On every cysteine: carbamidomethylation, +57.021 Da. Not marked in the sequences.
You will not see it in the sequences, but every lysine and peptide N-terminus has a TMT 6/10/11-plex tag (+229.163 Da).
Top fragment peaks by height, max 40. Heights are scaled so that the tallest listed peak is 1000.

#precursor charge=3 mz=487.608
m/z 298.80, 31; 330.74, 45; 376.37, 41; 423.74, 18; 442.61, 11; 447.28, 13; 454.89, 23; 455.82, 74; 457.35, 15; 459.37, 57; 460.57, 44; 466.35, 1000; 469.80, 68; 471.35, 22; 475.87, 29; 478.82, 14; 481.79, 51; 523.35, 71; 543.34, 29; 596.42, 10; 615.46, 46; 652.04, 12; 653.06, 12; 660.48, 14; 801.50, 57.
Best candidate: ASLNWHM[Oxidation]K
Confidence: almost certain
Runners-up: none
Mods: oxidation on M7; Elemental formula: C60[13C]8H107N15[15N]2O16S; Explained intensity: 21%; Backbone bonds with an ion: 4 of 7; Precursor neutral mass: 1459.802 Da; Residues the ladder does not order: A1-N4
Explained peaks:
mz,ion
330.74,y(3)++
376.37,y(1)+
469.80,b(6)++
523.35,y(2)+
543.34,b(7)++
615.46,b(4)+
660.48,y(3)+
801.50,b(5)+

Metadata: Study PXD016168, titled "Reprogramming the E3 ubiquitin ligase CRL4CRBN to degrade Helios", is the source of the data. Organism: Homo sapiens. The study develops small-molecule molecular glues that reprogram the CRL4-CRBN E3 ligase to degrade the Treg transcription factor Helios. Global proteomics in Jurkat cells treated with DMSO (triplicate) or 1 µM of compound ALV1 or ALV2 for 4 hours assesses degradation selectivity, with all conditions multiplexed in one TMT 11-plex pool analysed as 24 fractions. Conditions of this sample: run type: fraction series; strain: Jurkat; material: cells; health: T-cell acute lymphoblastic leukemia cell line; time: 4 hours; tmt channels: vehicle (DMSO) x3, ALV1 1 µM, ALV2 1 µM; fraction: 17. Cleavage enzyme: trypsin. Precursors were fragmented using CID; instrument: Orbitrap Fusion Lumos. The fragment scans are low resolution (about ±0.5 m/z).